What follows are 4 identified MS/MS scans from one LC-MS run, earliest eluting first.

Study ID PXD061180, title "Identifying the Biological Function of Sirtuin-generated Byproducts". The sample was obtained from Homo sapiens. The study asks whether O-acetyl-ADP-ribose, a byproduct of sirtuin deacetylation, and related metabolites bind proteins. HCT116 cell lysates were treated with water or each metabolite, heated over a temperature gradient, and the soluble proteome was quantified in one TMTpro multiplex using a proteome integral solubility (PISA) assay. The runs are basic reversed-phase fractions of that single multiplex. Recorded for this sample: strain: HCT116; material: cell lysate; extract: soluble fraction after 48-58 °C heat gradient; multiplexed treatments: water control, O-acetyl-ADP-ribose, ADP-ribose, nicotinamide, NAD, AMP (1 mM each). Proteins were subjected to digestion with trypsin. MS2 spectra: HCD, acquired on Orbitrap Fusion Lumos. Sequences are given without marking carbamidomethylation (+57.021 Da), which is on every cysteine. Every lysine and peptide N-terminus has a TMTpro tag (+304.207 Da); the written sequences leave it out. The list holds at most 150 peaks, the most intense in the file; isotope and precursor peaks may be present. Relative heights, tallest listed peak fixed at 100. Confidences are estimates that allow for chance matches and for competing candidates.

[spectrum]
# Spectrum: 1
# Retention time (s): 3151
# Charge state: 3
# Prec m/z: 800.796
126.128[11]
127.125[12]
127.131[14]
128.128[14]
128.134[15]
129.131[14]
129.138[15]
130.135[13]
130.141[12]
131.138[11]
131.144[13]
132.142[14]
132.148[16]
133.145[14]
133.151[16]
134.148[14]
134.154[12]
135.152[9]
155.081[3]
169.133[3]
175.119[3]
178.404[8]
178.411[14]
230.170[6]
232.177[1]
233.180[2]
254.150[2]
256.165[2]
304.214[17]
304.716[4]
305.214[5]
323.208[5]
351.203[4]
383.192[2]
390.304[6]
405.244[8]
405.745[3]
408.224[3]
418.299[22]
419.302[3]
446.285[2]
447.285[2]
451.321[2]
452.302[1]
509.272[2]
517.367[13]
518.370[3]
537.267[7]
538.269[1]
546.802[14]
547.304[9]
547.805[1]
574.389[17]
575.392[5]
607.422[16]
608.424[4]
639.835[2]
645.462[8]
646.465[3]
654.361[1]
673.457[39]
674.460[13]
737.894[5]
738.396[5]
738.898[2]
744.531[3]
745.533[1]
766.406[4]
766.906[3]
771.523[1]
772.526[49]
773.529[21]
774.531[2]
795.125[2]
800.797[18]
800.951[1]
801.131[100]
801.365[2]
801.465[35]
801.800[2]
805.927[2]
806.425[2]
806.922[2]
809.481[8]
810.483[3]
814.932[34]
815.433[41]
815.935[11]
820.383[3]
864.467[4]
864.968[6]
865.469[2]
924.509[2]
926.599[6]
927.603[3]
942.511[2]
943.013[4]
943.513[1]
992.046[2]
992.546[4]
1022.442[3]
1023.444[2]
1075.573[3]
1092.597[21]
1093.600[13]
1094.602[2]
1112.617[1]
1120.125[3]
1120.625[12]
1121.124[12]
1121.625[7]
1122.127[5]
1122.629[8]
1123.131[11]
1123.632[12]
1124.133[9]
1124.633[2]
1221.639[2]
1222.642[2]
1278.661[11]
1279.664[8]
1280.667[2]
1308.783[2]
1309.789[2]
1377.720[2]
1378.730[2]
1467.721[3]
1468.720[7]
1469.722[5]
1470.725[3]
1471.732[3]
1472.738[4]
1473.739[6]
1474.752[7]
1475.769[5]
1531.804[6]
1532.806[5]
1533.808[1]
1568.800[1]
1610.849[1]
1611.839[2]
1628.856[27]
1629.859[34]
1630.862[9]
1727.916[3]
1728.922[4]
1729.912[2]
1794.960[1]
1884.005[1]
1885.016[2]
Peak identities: 126.128 [reporter]; 127.125 [reporter]; 127.131 [reporter]; 128.128 [reporter]; 128.134 [reporter]; 129.131 [reporter]; 129.138 [reporter]; 130.135 [reporter]; 130.141 [reporter]; 131.138 [reporter]; 131.144 [reporter]; 132.142 [reporter]; 132.148 [reporter]; 133.145 [reporter]; 133.151 [reporter]; 134.148 [reporter]; 134.154 [reporter]; 135.152 [reporter]; 155.081 [internal PG]; 175.119 [y1]; 254.150 [internal VPG]; 256.165 [internal VGV]; 304.214 [y2++]; 304.716 [y2++ iso1]; 305.214 [whole tag]; 351.203 [internal VPGP]; 383.192 [internal PVGE]; 390.304 [a1]; 405.244 [y4++]; 405.745 [y4++ iso1]; 408.224 [internal PGPVG]; 418.299 [b1]; 419.302 [b1 iso1]; 517.367 [b2]; 518.370 [b2 iso1]; 537.267 [internal PGPVGE]; 538.269 [internal PGPVGE iso1]; 546.802 [y7++]; 547.304 [y7++ iso1]; 547.805 [y7++ iso2]; 574.389 [b3]; 575.392 [b3 iso1]; 607.422 [y2]; 608.424 [y2 iso1]; 639.835 [y9++]; 645.462 [a4]; 646.465 [a4 iso1]; 673.457 [b4]; 674.460 [b4 iso1]; 737.894 [y11++]; 738.396 [y11++ iso1]; 738.898 [y11++ iso2]; 744.531 [a5]; 745.533 [a5 iso1]; 766.406 [y12++]; 766.906 [y12++ iso1]; 772.526 [b5]; 773.529 [b5 iso1]; 774.531 [b5 iso2]; 795.125 [parent-NH3+++]; 800.797 [parent+++]; 805.927 [y13-H2O++]; 806.425 [y13-NH3++]; 806.922 [y13-NH3++ iso1]; 809.481 [y4]; 810.483 [y4 iso1]; 814.932 [y13++]; 815.433 [y13++ iso1]; 815.935 [y13++ iso2]; 864.467 [y14++]; 864.968 [y14++ iso1]; 865.469 [y14++ iso2]; 924.509 [y5]; 926.599 [b7]; 927.603 [b7 iso1]; 942.511 [y16++]; 992.046 [y17++]; 1075.573 [y7-NH3]; 1092.597 [y7]; 1093.600 [y7 iso1]; 1094.602 [y7 iso2]; 1221.639 [y8]; 1222.642 [y8 iso1]; 1278.661 [y9]; 1279.664 [y9 iso1]; 1280.667 [y9 iso2]; 1308.783 [b11]; 1309.789 [b11 iso1]; 1377.720 [y10]; 1378.730 [y10 iso1]; 1531.804 [y12]; 1532.806 [y12 iso1]; 1533.808 [y12 iso2]; 1610.849 [y13-H2O]; 1611.839 [y13-NH3]; 1628.856 [y13]; 1629.859 [y13 iso1]; 1630.862 [y13 iso2]; 1727.916 [y14]; 1728.922 [y14 iso1]; 1729.912 [y14 iso2]; 1884.005 [y16]; 1885.016 [y16 iso1]
Match: LVGVVPGPVGEPADSDKR
Certainty: 99%
Also possible: n/a

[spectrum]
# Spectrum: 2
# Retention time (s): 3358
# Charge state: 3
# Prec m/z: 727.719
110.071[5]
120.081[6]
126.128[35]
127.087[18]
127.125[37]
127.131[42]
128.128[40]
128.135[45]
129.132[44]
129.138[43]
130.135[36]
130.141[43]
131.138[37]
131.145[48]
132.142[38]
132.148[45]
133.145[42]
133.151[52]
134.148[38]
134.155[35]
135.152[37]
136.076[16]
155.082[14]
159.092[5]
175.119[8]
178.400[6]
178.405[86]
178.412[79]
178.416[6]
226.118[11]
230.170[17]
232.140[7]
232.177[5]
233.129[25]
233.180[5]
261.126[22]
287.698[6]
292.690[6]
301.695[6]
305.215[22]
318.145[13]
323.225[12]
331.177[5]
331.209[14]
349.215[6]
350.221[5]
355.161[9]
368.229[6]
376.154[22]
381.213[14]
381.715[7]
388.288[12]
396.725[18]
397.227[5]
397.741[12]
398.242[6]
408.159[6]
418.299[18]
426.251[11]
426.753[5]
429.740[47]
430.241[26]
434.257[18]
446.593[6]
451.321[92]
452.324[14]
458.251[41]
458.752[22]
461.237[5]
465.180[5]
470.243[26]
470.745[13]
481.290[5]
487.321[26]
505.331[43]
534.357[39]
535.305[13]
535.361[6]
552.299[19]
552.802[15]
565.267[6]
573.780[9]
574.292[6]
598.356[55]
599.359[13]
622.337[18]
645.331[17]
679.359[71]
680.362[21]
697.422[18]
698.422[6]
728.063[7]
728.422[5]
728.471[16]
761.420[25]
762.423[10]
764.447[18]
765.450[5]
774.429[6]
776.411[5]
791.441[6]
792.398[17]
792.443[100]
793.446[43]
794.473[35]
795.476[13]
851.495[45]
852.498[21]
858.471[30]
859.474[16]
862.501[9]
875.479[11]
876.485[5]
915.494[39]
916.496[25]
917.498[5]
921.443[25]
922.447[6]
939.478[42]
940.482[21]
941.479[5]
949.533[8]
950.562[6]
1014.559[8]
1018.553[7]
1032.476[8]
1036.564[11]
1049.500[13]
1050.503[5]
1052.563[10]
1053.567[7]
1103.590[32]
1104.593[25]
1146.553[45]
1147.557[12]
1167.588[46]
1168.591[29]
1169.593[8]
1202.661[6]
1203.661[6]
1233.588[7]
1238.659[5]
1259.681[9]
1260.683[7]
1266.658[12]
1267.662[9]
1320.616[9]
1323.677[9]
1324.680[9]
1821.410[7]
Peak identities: 126.128 [reporter]; 127.125 [reporter]; 127.131 [reporter]; 128.128 [reporter]; 128.135 [reporter]; 129.132 [reporter]; 129.138 [reporter]; 130.135 [reporter]; 130.141 [reporter]; 131.138 [reporter]; 131.145 [reporter]; 132.142 [reporter]; 132.148 [reporter]; 133.145 [reporter]; 133.151 [reporter]; 134.148 [reporter]; 134.155 [reporter]; 135.152 [reporter]; 136.076 [imm. Y]; 305.215 [whole tag]; 318.145 [internal GPY]; 349.215 [y3-CH4SO++]; 376.154 [internal M[+15.9949]LD]; 381.213 [y3++]; 381.715 [y3++ iso1]; 397.741 [y4-CH4SO++]; 398.242 [y4-CH4SO++ iso1]; 408.159 [internal PYM[+15.9949]]; 426.251 [y5-CH4SO++]; 426.753 [y5-CH4SO++ iso1]; 429.740 [y4++]; 430.241 [y4++ iso1]; 434.257 [b1]; 451.321 [y1]; 452.324 [y1 iso1]; 458.251 [y5++]; 458.752 [y5++ iso1]; 465.180 [internal GPYM[+15.9949]]; 534.357 [y2-CH4SO]; 535.305 [b2]; 535.361 [y2-CH4SO iso1]; 598.356 [y2]; 599.359 [y2 iso1]; 622.337 [b3]; 679.359 [b4]; 680.362 [b4 iso1]; 697.422 [y3-CH4SO]; 698.422 [y3-CH4SO iso1]; 761.420 [y3]; 762.423 [y3 iso1]; 764.447 [a5]; 765.450 [a5 iso1]; 774.429 [b5-H2O]; 792.443 [b5]; 793.446 [b5 iso1]; 794.473 [y4-CH4SO]; 795.476 [y4-CH4SO iso1]; 851.495 [y5-CH4SO]; 852.498 [y5-CH4SO iso1]; 858.471 [y4]; 859.474 [y4 iso1]; 875.479 [b6-CH4SO]; 876.485 [b6-CH4SO iso1]; 915.494 [y5]; 916.496 [y5 iso1]; 917.498 [y5 iso2]; 939.478 [b6]; 940.482 [b6 iso1]; 941.479 [b6 iso2]; 950.562 [y6-CH4SO]; 1014.559 [y6]; 1052.563 [b7]; 1053.567 [b7 iso1]; 1103.590 [b8-CH4SO]; 1104.593 [b8-CH4SO iso1]; 1167.588 [b8]; 1168.591 [b8 iso1]; 1169.593 [b8 iso2]; 1202.661 [b9-CH4SO]; 1203.661 [b9-CH4SO iso1]; 1238.659 [a9]; 1259.681 [b10-CH4SO]; 1260.683 [b10-CH4SO iso1]; 1266.658 [b9]; 1267.662 [b9 iso1]; 1323.677 [b10]; 1324.680 [b10 iso1]
Match: ETSGLM[+15.9949]LDVGPYM[+15.9949]K
Certainty: 99%
Also possible: n/a

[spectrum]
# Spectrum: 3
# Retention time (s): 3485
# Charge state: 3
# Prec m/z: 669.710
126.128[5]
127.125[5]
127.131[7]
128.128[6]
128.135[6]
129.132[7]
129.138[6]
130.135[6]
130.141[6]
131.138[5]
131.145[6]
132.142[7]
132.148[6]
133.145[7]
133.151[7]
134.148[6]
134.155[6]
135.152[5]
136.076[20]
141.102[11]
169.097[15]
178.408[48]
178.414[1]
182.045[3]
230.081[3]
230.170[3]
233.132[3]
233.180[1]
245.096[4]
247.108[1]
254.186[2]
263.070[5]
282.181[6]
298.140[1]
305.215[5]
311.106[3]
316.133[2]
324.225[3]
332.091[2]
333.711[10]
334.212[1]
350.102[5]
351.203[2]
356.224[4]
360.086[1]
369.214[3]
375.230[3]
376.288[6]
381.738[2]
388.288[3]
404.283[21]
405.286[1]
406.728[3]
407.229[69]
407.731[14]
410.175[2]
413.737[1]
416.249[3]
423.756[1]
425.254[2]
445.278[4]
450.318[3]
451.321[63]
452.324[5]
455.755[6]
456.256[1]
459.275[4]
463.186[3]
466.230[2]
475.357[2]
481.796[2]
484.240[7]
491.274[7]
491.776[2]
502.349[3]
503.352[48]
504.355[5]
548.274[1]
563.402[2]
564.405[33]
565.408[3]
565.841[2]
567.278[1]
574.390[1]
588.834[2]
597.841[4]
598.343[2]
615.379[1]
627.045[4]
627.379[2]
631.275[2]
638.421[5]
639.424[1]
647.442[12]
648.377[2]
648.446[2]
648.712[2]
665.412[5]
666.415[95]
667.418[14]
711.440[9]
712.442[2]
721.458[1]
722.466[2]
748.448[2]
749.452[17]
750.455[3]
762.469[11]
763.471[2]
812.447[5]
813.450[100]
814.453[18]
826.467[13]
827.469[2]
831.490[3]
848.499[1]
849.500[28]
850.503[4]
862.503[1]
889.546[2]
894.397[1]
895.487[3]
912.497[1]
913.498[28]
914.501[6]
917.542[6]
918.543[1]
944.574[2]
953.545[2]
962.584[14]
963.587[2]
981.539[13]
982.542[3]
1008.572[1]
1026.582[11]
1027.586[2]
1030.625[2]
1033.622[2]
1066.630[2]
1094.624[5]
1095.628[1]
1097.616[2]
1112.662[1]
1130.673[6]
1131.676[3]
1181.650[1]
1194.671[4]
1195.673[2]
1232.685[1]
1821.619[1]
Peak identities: 126.128 [reporter]; 127.125 [reporter]; 127.131 [reporter]; 128.128 [reporter]; 128.135 [reporter]; 129.132 [reporter]; 129.138 [reporter]; 130.135 [reporter]; 130.141 [reporter]; 131.138 [reporter]; 131.145 [reporter]; 132.142 [reporter]; 132.148 [reporter]; 133.145 [reporter]; 133.151 [reporter]; 134.148 [reporter]; 134.155 [reporter]; 135.152 [reporter]; 136.076 [imm. Y]; 141.102 [internal PA-CO]; 169.097 [internal PA]; 245.096 [internal M[+15.9949]P]; 263.070 [internal DM[+15.9949]]; 282.181 [internal PAL]; 305.215 [whole tag]; 311.106 [internal YM[+15.9949]]; 316.133 [internal M[+15.9949]PA]; 324.225 [y3-CH4SO++]; 332.091 [internal SDM[+15.9949]-H2O]; 350.102 [internal SDM[+15.9949]]; 356.224 [y3++]; 369.214 [internal PALS]; 376.288 [a1]; 381.738 [y4-CH4SO++]; 404.283 [b1]; 405.286 [b1 iso1]; 410.175 [internal VYM[+15.9949]]; 413.737 [y4++]; 451.321 [y1]; 452.324 [y1 iso1]; 463.186 [internal LSDM[+15.9949]]; 475.357 [a2]; 484.240 [internal PALSD]; 503.352 [b2]; 504.355 [b2 iso1]; 564.405 [y2]; 565.408 [y2 iso1]; 565.841 [y8-CH4SO++]; 588.834 [y8-H2O++]; 597.841 [y8++]; 598.343 [y8++ iso1]; 631.275 [internal PALSDM[+15.9949]]; 638.421 [a3]; 639.424 [a3 iso1]; 647.442 [y3-CH4SO]; 648.377 [parent-CH4SO+++]; 648.446 [y3-CH4SO iso1]; 648.712 [parent-CH4SO+++ iso1]; 666.415 [b3]; 667.418 [b3 iso1]; 711.440 [y3]; 712.442 [y3 iso1]; 749.452 [b4-CH4SO]; 750.455 [b4-CH4SO iso1]; 762.469 [y4-CH4SO]; 763.471 [y4-CH4SO iso1]; 813.450 [b4]; 814.453 [b4 iso1]; 826.467 [y4]; 827.469 [y4 iso1]; 849.500 [y5-CH4SO]; 850.503 [y5-CH4SO iso1]; 895.487 [y5-H2O]; 913.498 [y5]; 914.501 [y5 iso1]; 917.542 [b6-CH4SO]; 918.543 [b6-CH4SO iso1]; 953.545 [a6]; 962.584 [y6-CH4SO]; 963.587 [y6-CH4SO iso1]; 981.539 [b6]; 982.542 [b6 iso1]; 1008.572 [y6-H2O]; 1026.582 [y6]; 1027.586 [y6 iso1]; 1030.625 [b7-CH4SO]; 1033.622 [y7-CH4SO]; 1066.630 [a7]; 1094.624 [b7]; 1095.628 [b7 iso1]; 1097.616 [y7]; 1130.673 [y8-CH4SO]; 1131.676 [y8-CH4SO iso1]; 1181.650 [b8]; 1194.671 [y8]; 1195.673 [y8 iso1]; 1232.685 [b9-CH4SO]
Match: VVYM[+15.9949]PALSDM[+15.9949]LK
Certainty: 99%
Also possible: n/a

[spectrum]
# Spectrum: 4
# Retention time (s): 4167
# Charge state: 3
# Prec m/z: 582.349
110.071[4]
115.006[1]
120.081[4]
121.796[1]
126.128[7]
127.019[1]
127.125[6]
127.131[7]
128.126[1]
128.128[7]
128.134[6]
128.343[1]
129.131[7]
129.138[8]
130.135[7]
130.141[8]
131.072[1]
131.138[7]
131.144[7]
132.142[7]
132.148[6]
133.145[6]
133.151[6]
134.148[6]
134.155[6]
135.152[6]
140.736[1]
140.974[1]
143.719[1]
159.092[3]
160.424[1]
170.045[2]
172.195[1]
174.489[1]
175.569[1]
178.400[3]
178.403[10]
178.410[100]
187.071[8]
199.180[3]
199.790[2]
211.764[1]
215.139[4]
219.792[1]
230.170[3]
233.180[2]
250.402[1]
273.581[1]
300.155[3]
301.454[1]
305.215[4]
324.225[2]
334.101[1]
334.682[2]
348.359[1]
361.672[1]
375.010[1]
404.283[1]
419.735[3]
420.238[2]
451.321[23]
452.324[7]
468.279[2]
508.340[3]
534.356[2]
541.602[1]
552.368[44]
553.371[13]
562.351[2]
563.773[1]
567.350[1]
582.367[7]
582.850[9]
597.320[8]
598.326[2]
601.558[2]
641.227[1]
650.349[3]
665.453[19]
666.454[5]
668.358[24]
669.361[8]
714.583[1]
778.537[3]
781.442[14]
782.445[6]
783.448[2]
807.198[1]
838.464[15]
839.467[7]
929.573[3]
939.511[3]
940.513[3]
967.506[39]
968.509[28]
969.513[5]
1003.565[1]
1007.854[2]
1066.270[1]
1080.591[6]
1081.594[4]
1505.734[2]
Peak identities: 126.128 [reporter]; 127.125 [reporter]; 127.131 [reporter]; 128.126 [reporter]; 128.128 [reporter]; 128.134 [reporter]; 129.131 [reporter]; 129.138 [reporter]; 130.135 [reporter]; 130.141 [reporter]; 131.138 [reporter]; 131.144 [reporter]; 132.142 [reporter]; 132.148 [reporter]; 133.145 [reporter]; 133.151 [reporter]; 134.148 [reporter]; 134.155 [reporter]; 135.152 [reporter]; 187.071 [internal GE]; 215.139 [internal IT]; 300.155 [internal LGE]; 305.215 [whole tag]; 324.225 [y3-H2O++]; 451.321 [y1]; 452.324 [y1 iso1]; 468.279 [b1]; 534.356 [y2-H2O]; 552.368 [y2]; 553.371 [y2 iso1]; 597.320 [b2]; 598.326 [b2 iso1]; 650.349 [b3-H2O]; 665.453 [y3]; 666.454 [y3 iso1]; 668.358 [b3]; 669.361 [b3 iso1]; 778.537 [y4]; 781.442 [b4]; 782.445 [b4 iso1]; 783.448 [b4 iso2]; 838.464 [b5]; 839.467 [b5 iso1]; 939.511 [a6]; 940.513 [a6 iso1]; 967.506 [b6]; 968.509 [b6 iso1]; 969.513 [b6 iso2]; 1080.591 [b7]; 1081.594 [b7 iso1]
Match: YEALGEIITK
Certainty: 99%
Also possible: n/a